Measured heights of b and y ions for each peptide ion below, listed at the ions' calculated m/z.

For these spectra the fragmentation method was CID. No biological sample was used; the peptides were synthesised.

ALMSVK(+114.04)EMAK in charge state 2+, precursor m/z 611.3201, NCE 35
519.260 | 1000 y8^2
720.371 | 620 y5
906.471 | 510 y7
1037.512 | 230 y8
478.233 | 200 y4
819.439 | 180 y6
1075.527 | 140 b9
744.407 | 110 b6
1004.490 | 80 b8
349.190 | 70 y3
502.269 | 70 b5
575.802 | 60 y9^2
218.150 | 50 y2
403.201 | 50 b4
453.739 | 50 y7^2
873.450 | 50 b7
185.128 | 40 b2
316.169 | 40 b3
410.223 | 40 y6^2

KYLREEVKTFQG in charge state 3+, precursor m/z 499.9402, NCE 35
685.359 | 1000 y11^2
603.828 | 240 y10^2
469.235 | 150 y8^2
647.861 | 60 b10^2
459.756 | 50 b7^2
690.393 | 50 b5
580.309 | 40 y5
679.377 | 40 y6
547.285 | 30 y9^2
918.504 | 30 b7
204.098 | 20 y2
410.222 | 20 b6^2
574.327 | 20 b9^2
711.891 | 20 b11^2
351.166 | 10 y3
452.214 | 10 y4

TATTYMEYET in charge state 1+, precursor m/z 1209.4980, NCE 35
1090.440 | 1000 b9
961.397 | 460 b8
798.334 | 224 b7
1037.413 | 132 y8
672.255 | 118 y5
835.318 | 79 y6
936.366 | 79 y7
669.291 | 66 b6
1108.450 | 39 y9

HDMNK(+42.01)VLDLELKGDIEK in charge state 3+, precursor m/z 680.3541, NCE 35
825.911 | 1000 b14^2
668.282 | 980 b5
951.498 | 840 y16^2
522.800 | 750 y9^2
561.288 | 690 y5
995.461 | 550 b8
893.985 | 530 y15^2
767.350 | 430 b6
636.856 | 310 y11^2
802.467 | 260 y7
880.435 | 260 b7
931.509 | 260 y8
334.645 | 220 b5^2
768.398 | 210 b13^2
828.464 | 210 y14^2
389.239 | 200 y3
689.383 | 190 y6
619.298 | 180 b10^2
1044.594 | 160 y9
580.314 | 150 y10^2
253.093 | 140 b2
384.134 | 140 b3
771.443 | 140 y13^2
946.975 | 140 b16^2
1237.588 | 140 b10
1350.672 | 140 b11
401.737 | 130 y7^2
554.776 | 130 b9^2
1159.620 | 120 y10
440.721 | 110 b7^2
498.177 | 110 b4
882.453 | 110 b15^2
276.155 | 100 y2
1272.705 | 100 y11
1108.546 | 90 b9
466.258 | 80 y8^2
504.266 | 60 y4
345.195 | 30 y6^2
252.637 | 20 y4^2
281.148 | 20 y5^2
1371.773 | 20 y12
249.592 | 10 b4^2

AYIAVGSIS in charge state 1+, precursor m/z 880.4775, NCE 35
775.435 | 1000 b8
662.351 | 275 b7
518.297 | 175 b5
575.319 | 150 b6
462.256 | 100 y5
419.229 | 50 b4
533.293 | 50 y6
348.192 | 25 b3

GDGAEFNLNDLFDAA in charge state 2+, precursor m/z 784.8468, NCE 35
1146.506 | 1000 b11
1293.575 | 714 b12
1408.602 | 514 b13
765.341 | 457 y7
804.352 | 343 b8
691.268 | 314 b7
992.468 | 314 y9
1033.422 | 286 b10
577.225 | 257 b6
423.187 | 229 y4
878.425 | 229 y8
918.395 | 229 b9
276.119 | 171 y3
651.298 | 171 y6
430.157 | 143 b5
1139.537 | 143 y10
536.271 | 114 y5
1268.579 | 29 y11

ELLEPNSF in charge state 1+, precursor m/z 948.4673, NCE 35
464.214 | 1000 y4
783.388 | 160 b7
593.257 | 90 y5
706.341 | 60 y6
696.356 | 40 b6
485.261 | 30 b4
367.161 | 10 y3